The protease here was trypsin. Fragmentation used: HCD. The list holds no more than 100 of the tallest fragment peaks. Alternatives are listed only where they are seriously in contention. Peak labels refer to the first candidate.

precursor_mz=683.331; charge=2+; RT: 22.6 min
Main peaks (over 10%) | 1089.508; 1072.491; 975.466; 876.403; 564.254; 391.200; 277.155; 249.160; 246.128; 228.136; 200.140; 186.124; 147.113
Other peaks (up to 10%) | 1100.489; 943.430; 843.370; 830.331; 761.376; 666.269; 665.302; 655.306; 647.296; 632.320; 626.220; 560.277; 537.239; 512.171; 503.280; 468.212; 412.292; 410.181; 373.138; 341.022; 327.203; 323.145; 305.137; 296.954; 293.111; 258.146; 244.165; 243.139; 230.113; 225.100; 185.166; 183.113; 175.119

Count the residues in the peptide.
It contains 11 residues.

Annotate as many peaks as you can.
{"147.11": "y1", "200.14": "int. IN-CO", "228.14": "int. IN", "249.16": "a2", "277.16": "b2", "327.20": "int. INV", "373.14": "int. EEN", "391.20": "b3", "503.28": "y4", "632.32": "y5", "761.38": "y6", "876.40": "y7", "975.47": "y8", "1072.49": "y9-NH3", "1089.51": "y9"}

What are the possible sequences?
YINVDEEENIK
How sure: very high, 99%